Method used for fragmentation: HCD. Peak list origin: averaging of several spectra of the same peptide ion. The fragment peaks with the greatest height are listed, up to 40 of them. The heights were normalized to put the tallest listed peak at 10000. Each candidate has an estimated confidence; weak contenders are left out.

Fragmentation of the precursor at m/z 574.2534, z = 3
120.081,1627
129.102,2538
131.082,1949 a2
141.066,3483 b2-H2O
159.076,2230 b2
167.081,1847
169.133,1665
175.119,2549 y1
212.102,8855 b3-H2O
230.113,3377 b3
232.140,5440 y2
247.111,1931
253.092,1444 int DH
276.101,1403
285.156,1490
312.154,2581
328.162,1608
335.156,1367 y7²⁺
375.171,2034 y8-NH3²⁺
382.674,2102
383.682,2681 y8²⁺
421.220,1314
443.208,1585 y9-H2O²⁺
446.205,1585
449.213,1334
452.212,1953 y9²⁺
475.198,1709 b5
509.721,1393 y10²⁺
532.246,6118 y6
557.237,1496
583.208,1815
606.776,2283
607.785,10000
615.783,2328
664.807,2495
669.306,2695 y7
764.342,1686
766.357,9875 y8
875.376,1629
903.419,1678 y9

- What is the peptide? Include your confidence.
  GTAMNPV[Dioxidation]DHPHGGGEGR
Est. probability: 99%
Alternatives: none

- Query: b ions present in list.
  b2, b3 and b5.

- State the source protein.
  Large ribosomal subunit protein uL2 (rplB, P60422), residues 222 to 238.

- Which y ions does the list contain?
  y1, y2, y6, y7, y8, y9 and y10.